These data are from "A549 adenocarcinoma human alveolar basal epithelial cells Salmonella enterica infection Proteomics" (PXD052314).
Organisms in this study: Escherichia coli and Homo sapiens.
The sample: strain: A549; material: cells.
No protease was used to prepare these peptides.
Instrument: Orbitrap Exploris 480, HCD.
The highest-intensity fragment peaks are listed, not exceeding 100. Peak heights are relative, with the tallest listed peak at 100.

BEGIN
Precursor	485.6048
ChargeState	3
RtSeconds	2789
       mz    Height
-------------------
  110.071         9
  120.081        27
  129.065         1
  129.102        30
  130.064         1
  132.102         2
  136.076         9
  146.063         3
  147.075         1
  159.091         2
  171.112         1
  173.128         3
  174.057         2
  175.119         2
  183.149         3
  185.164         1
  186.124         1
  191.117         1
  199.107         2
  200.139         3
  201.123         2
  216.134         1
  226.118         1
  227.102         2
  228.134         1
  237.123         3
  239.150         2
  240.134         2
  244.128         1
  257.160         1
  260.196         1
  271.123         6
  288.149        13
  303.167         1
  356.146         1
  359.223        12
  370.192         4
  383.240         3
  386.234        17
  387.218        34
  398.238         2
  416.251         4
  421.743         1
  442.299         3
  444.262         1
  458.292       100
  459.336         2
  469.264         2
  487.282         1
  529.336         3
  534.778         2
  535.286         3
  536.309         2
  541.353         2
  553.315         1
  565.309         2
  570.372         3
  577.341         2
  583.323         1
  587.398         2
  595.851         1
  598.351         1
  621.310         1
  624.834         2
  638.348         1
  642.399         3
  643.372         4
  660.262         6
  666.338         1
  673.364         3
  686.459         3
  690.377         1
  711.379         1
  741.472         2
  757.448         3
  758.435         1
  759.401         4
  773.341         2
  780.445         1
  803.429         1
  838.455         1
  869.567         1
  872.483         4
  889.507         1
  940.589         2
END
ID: SSKLISQQKAFFA
Est. probability: 0.90
Calculated mass: 1453.7929 Da; Share of listed intensity explained: 12%; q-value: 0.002; Measured neutral mass: 1453.793 Da
Ion assignments:
* 237.123 = y2+
* 583.323 = y5+
* 711.379 = y6+
* 303.167 = b3+
* 416.251 = b4+
* 529.336 = b5+
* 872.483 = b8+
* 536.309 = b10++
* 398.238 = b4-H2O+
* 598.351 = b6-H2O+
* 147.075 = a2+
* 120.081 = imm. F